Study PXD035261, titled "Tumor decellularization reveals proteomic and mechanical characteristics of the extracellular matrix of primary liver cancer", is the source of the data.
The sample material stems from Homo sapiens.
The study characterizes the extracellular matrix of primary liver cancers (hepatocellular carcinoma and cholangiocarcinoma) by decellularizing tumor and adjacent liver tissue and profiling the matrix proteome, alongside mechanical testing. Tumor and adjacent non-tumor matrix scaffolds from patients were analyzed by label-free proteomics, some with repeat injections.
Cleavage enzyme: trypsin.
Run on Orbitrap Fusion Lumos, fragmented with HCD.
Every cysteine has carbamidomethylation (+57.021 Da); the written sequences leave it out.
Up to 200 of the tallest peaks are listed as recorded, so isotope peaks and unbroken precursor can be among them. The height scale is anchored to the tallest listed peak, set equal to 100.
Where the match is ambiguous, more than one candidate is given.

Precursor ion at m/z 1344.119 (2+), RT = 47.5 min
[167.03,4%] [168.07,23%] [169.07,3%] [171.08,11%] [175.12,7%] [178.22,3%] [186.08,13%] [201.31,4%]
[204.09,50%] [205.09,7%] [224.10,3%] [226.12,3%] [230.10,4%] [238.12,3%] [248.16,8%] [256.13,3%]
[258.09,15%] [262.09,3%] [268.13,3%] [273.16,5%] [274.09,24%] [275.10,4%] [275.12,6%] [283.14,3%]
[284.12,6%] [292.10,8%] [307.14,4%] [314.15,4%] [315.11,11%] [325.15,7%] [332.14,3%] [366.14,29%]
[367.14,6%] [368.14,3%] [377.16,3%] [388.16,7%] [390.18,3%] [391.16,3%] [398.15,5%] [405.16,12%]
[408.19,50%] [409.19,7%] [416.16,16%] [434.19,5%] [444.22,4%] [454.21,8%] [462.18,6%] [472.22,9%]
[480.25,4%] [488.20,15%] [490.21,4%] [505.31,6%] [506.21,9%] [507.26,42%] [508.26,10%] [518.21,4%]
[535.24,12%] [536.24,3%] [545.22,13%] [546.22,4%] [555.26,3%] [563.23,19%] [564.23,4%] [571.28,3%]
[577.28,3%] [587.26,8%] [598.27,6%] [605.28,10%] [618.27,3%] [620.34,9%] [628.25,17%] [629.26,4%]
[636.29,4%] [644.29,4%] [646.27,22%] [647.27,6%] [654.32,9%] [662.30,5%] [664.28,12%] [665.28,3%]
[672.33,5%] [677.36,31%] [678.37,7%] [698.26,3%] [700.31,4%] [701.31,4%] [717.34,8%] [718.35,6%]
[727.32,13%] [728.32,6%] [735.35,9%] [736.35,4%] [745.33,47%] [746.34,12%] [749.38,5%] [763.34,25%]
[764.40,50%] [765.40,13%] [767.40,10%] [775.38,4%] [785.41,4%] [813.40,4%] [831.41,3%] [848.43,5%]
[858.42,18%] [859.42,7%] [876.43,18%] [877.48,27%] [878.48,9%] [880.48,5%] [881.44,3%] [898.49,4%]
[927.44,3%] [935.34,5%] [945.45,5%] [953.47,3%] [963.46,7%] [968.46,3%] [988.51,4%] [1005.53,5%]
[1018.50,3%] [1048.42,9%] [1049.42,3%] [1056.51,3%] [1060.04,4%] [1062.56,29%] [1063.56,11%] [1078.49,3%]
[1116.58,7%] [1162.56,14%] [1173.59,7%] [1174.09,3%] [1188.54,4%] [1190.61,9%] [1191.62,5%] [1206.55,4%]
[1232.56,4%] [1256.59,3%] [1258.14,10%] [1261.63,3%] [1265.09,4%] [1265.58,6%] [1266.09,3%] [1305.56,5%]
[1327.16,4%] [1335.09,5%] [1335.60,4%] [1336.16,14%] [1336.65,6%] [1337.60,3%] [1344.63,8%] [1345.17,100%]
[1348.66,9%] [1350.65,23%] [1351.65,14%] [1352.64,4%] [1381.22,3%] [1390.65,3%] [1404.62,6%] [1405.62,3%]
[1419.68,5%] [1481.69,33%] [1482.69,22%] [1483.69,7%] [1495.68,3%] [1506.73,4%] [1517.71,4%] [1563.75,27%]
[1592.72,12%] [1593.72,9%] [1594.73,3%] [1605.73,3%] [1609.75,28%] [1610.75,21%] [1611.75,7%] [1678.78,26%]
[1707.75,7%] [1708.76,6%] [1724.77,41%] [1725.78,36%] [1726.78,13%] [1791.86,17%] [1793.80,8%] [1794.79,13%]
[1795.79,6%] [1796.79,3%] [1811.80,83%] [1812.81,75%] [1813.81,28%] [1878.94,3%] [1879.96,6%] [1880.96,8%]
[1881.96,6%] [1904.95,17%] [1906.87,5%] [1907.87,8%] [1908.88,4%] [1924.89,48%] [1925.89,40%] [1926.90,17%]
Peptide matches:
1. TGPCFTVISN[Deamidated]QMCQGQLSGIVCTK (confidence 0.95)
Cleavages seen: 21 of 23; Protein: Fibrillin-1 (FBN1, P35555); Position in protein: 183-206; Order taken from the database: T1-G2, T23-K24
Fragment assignments:
* 248.16 = y2+ +TK
* 408.19 = y3+ +C
* 507.26 = y4+ +V
* 620.34 = y5+ +I
* 677.36 = y6+ +G
* 764.40 = y7+ +S
* 877.48 = y8+ +L
* 1005.53 = y9+ +Q
* 1062.56 = y10+ +G
* 1190.61 = y11+ +Q
* 1350.65 = y12+ +C
* 1481.69 = y13+ +M
* 1609.75 = y14+ +Q
* 1724.77 = y15+ +N[Deamidated]
* 1811.80 = y16+ +S
* 1924.89 = y17+ +I
* 1265.09 = y22++
* 256.13 = b3+ +TGP
* 416.16 = b4+ +C
* 563.23 = b5+ +F
* 664.28 = b6+ +T
* 763.34 = b7+ +V
* 876.43 = b8+ +I
* 963.46 = b9+ +S
* 1078.49 = b10+ +N[Deamidated]
* 1206.55 = b11+ +Q
* 1337.60 = b12+ +M
* 390.18 = y3-H2O+
* 391.16 = y3-NH3+
* 988.51 = y9-NH3+
* 1173.59 = y11-NH3+
* 1592.72 = y14-NH3+
* 1707.75 = y15-NH3+
* 1793.80 = y16-H2O+
* 1794.79 = y16-NH3+
* 1906.87 = y17-H2O+
* 1907.87 = y17-NH3+
* 238.12 = b3-H2O+
* 398.15 = b4-H2O+
* 545.22 = b5-H2O+
* 646.27 = b6-H2O+
* 745.33 = b7-H2O+
* 858.42 = b8-H2O+
* 945.45 = b9-H2O+
* 1188.54 = b11-H2O+
* 388.16 = a4+
* 535.24 = a5+
* 735.35 = a7+
* 848.43 = a8+
* 230.10 = int PC-CO
* 258.09 = int PC
* 262.09 = int CT
* 315.11 = int GPC
* 405.16 = int PCF
* 462.18 = int GPCF
* 506.21 = int PCFT
* 605.28 = int PCFTV
* 409.19 = y3+ isotope
* 508.26 = y4+ isotope
* 536.24 = a5+ isotope
* 546.22 = b5-H2O+ isotope
* 564.23 = b5+ isotope
* 647.27 = b6-H2O+ isotope
* 665.28 = b6+ isotope
* 678.37 = y6+ isotope
* 736.35 = a7+ isotope
* 746.34 = b7-H2O+ isotope
* 765.40 = y7+ isotope
* 859.42 = b8-H2O+ isotope
* 878.48 = y8+ isotope
* 1063.56 = y10+ isotope
* 1191.62 = y11+ isotope
* 1265.58 = y22++ isotope
* 1266.09 = y22++ 2nd isotope
* 1351.65 = y12+ isotope
* 1482.69 = y13+ isotope
* 1483.69 = y13+ 2nd isotope
* 1593.72 = y14-NH3+ isotope
* 1594.73 = y14-NH3+ 2nd isotope
* 1610.75 = y14+ isotope
* 1611.75 = y14+ 2nd isotope
* 1708.76 = y15-NH3+ isotope
* 1725.78 = y15+ isotope
* 1726.78 = y15+ 2nd isotope
* 1795.79 = y16-NH3+ isotope
* 1796.79 = y16-NH3+ 2nd isotope
* 1812.81 = y16+ isotope
* 1813.81 = y16+ 2nd isotope
* 1908.88 = y17-NH3+ isotope
* 1925.89 = y17+ isotope
* 1926.90 = y17+ 2nd isotope